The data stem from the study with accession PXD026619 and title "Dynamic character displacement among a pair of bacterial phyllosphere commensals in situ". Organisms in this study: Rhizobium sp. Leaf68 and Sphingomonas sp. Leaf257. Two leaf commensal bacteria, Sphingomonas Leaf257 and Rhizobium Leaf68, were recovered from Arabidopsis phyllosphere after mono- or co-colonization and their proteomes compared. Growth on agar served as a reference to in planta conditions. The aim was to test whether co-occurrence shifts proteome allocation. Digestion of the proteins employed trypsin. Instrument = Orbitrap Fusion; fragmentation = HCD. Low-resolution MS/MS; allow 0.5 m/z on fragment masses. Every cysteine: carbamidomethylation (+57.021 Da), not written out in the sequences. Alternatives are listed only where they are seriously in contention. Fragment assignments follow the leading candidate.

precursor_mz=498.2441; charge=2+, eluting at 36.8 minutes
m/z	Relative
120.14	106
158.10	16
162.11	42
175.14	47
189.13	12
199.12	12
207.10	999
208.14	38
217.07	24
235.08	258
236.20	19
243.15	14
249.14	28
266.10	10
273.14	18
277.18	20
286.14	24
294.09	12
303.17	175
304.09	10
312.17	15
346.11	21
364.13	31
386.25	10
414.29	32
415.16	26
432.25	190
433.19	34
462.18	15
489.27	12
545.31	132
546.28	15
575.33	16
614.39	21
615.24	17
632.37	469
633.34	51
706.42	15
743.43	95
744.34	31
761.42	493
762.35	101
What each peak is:
mz,ion
120.14,F immonium
175.14,y1+
207.10,a2+
217.07,b2-H2O+
235.08,b2+
286.14,y3-NH3+
303.17,y3+
346.11,b3-H2O+
364.13,b3+
414.29,y4-H2O+
432.25,y4+
545.31,y5+
614.39,y6-H2O+
632.37,y6+
633.34,y6+ M+1
743.43,y7-H2O+
761.42,y7+
762.35,y7+ M+1
Sequence: SFESLEGAR
How sure: near certain, 99%
Lower-ranked matches: none found
Mods: none
Chemical formula: C42H66N12O16
Precursor mass error: +1.7 ppm
Protein match: 2-isopropylmalate synthase (leuA, A0A7Y7QSU8)
Residues: 113-121
Measured neutral mass: 994.474 Da
Stretches of unproven order: S1-F2, G7-A8